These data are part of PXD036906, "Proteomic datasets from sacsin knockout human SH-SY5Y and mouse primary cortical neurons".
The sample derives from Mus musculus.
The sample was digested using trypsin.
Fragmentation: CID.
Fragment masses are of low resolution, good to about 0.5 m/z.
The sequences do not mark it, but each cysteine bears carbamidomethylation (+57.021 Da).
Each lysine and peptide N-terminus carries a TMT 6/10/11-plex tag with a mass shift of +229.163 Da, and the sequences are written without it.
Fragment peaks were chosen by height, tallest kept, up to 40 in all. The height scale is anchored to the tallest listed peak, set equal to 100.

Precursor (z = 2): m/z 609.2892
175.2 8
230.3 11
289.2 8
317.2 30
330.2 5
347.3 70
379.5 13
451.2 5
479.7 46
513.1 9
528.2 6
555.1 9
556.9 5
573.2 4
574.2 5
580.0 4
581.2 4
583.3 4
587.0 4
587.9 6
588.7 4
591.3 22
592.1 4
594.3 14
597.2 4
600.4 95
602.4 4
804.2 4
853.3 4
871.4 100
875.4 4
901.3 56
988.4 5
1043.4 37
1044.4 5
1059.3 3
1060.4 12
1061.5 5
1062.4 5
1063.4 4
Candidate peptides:
1. SPGGGGNDGDR (confidence 0.99)
PTMs: only the fixed ones | Matched intensity: 67% | Cleavages seen: 5 of 10 | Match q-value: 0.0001 | Measured neutral mass: 1216.564 Da
Interpreted peaks:
175.2 8 y1
230.3 11 ?
289.2 8 a1
317.2 30 b1
330.2 5 y3-NH3
347.3 70 y3
379.5 13 ?
451.2 5 y10^2
479.7 46 ?
513.1 9 ?
528.2 6 b4
555.1 9 ?
556.9 5 ?
573.2 4 ?
574.2 5 ?
580.0 4 ?
581.2 4 ?
583.3 4 ?
587.0 4 ?
587.9 6 ?
588.7 4 ?
591.3 22 ?
592.1 4 ?
594.3 14 ?
597.2 4 ?
600.4 95 precursor-H2O^2
602.4 4 ?
804.2 4 y9
853.3 4 b8-H2O
871.4 100 b8
875.4 4 ?
901.3 56 y10
988.4 5 ?
1043.4 37 b10
1044.4 5 b10+i
1059.3 3 ?
1060.4 12 ?
1061.5 5 ?
1062.4 5 ?
1063.4 4 ?